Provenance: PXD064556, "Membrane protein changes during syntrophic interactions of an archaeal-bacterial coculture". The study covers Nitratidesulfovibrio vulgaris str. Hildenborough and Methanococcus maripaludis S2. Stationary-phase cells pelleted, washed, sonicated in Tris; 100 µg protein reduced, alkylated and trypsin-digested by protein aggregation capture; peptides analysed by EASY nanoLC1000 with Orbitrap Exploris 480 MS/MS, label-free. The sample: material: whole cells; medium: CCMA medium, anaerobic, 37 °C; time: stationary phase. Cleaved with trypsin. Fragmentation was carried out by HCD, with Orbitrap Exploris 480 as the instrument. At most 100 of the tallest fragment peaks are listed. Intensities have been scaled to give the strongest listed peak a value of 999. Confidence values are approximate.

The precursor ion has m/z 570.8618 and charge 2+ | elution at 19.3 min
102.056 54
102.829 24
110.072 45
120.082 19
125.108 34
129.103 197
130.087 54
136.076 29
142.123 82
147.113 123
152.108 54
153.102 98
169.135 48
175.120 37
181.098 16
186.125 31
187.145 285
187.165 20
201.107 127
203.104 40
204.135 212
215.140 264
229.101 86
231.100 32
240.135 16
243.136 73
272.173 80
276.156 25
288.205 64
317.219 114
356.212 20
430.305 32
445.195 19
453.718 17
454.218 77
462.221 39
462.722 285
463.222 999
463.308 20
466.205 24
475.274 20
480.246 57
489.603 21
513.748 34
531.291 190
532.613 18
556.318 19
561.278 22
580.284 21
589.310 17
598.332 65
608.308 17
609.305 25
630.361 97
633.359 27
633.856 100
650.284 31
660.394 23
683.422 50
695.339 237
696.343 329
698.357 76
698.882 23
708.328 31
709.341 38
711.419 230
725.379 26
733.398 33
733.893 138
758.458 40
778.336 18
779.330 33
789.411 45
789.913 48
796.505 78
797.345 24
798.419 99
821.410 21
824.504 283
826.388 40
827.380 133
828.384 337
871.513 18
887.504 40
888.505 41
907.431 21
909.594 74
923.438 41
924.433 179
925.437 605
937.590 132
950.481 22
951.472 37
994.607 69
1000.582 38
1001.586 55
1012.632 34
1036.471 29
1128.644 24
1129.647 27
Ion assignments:
* 102.056 = E immonium
* 129.103 = y1-H2O
* 130.087 = y1-NH3
* 147.113 = y1
* 186.125 = y2-H2O
* 204.135 = y2
* 317.219 = y3
* 356.212 = b7(2+)
* 430.305 = y4
* 598.332 = b6
* 683.422 = a7
* 711.419 = b7
* 796.505 = a8
* 824.504 = b8
* 909.594 = a9
* 937.590 = b9
* 994.607 = b10
Leading candidate: LREAGAIILGK (98%)
Error: +5.6 ppm | Bond coverage: 5 of 10 | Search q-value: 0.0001 | Source protein: Glutamyl-tRNA(Gln) amidotransferase subunit A (gatA, Q72DX1) | Residues: 110-120 | Observed mass: 1139.709 Da
Another precursor seems to contribute: LEAEHQIEKVGGELR, 3+, precursor 569.98. Ions: y1 175.120, b2 243.136, y2 288.205, y5 531.291, y6 630.361, y7 758.458, y8 887.504, y9 1000.582, y10 1128.644